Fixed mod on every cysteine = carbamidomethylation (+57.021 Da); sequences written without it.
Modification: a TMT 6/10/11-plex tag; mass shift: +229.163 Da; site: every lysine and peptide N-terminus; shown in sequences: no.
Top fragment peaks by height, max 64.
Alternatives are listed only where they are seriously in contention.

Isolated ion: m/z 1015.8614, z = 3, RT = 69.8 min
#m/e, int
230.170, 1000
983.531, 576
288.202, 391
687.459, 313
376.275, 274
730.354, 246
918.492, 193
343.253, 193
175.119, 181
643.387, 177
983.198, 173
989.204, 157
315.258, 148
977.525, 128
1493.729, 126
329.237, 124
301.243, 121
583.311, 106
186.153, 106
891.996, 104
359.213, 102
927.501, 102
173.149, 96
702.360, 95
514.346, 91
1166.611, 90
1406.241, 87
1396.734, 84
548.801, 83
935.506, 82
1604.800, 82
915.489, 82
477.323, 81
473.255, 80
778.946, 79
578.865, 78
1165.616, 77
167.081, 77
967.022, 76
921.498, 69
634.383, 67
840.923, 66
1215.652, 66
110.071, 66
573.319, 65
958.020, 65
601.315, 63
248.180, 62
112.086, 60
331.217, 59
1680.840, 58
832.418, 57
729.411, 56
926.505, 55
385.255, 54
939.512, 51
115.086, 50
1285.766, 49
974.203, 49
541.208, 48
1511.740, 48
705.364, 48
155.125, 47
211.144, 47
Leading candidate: ENQEPLRS[Phospho]PEVGDEEALRPLTK
Confidence in the match: 99%
Modified residues: phosphorylation on S8
Elemental formula: C122[13C]8H216N33[15N]2O46P
Theoretical neutral mass: 3044.5585 Da
Precursor mass error: +1.3 ppm
Explained intensity: 53%
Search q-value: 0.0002
Taxon: Homo sapiens
Order taken from the database: P5-R7, P9-E10, G12-D13, A16-R18, P19-L20
Annotation:
| m/z | ion |
|---|---|
| 112.086 | R-17 immonium |
| 230.170 | intact tag |
| 331.217 | a1 |
| 359.213 | b1 |
| 376.275 | y1 |
| 473.255 | b2 |
| 477.323 | y2 |
| 514.346 | y7^2 |
| 548.801 | b7^2 |
| 573.319 | a3 |
| 578.865 | y8^2 |
| 601.315 | b3 |
| 634.383 | y9-18^2 |
| 643.387 | y9^2 |
| 687.459 | y4 |
| 702.360 | a4 |
| 729.411 | y11^2 |
| 730.354 | b4 |
| 778.946 | y12^2 |
| 891.996 | y14^2 |
| 926.505 | y15-98^2 |
| 983.198 | prec-98^3 |
| 983.531 | prec-98^3 13C |
| 1165.616 | b8-98 |
| 1166.611 | b8-98 13C |
| 1285.766 | y9 |

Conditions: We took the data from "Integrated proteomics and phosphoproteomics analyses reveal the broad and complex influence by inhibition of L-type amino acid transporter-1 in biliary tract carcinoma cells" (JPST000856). Species: Homo sapiens. The protease here was trypsin. Acquisition was done on Q Exactive.